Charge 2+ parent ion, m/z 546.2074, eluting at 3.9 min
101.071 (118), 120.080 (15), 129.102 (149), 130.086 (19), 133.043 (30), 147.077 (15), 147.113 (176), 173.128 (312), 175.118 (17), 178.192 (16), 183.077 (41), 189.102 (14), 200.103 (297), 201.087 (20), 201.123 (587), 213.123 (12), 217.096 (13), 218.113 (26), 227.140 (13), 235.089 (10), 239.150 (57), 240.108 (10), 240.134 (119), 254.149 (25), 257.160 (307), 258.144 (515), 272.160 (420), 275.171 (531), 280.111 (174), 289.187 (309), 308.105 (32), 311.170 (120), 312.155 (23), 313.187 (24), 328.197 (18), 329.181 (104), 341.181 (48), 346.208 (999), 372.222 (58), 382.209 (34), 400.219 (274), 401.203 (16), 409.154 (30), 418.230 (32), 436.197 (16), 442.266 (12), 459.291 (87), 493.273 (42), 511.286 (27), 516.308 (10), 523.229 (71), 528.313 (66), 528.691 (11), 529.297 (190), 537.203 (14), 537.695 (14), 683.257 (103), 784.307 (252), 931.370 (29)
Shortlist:
1) C[Carbamidomethyl]FTC[Carbamidomethyl]STC[Carbamidomethyl]R (0.90)
Modified residues: carbamidomethylation on C1, carbamidomethylation on C4 and carbamidomethylation on C7
Formula: C41H66N14O15S3
Mass error: +0.8 ppm
Backbone bonds with an ion: 6 of 7
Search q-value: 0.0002
Fragment ions:
- immonium F, 120.080
- a1, 133.043
- y1, 175.118
- a2, 280.111
- b2, 308.105
- b3, 409.154
- y3, 436.197
- y4, 523.229
- p-H2O++, 537.203
- p-NH3++, 537.695
- y5, 683.257
- y6, 784.307
- y7, 931.370

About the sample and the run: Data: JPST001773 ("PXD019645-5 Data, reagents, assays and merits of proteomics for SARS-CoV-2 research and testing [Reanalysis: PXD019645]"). Protease used: trypsin. Run on Orbitrap Fusion Lumos.